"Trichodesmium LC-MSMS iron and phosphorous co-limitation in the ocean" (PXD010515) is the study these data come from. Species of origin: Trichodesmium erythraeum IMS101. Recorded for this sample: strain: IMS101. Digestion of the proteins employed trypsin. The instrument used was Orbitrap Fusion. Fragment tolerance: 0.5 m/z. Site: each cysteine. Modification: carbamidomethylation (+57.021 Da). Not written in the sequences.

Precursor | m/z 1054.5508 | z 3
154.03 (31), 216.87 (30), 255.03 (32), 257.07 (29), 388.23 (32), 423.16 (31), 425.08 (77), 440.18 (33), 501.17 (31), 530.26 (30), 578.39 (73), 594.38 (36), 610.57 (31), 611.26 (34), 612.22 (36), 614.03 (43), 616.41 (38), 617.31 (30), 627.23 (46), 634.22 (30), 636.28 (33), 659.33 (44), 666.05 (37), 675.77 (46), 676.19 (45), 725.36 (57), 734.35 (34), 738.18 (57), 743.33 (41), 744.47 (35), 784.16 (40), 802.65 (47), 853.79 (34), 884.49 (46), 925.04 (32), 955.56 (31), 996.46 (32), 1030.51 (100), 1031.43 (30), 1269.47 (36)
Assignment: VMIEAVENHTPEVIVIDEIGTELEALAAR (60%)
Fragment matches:
501.17: y(5)
743.33: y(7) +LE
1030.51: y(10) +GTE
611.26: b(11)++
675.77: b(12)++ +E
725.36: b(13)++ +V
1031.43: y(10) 13C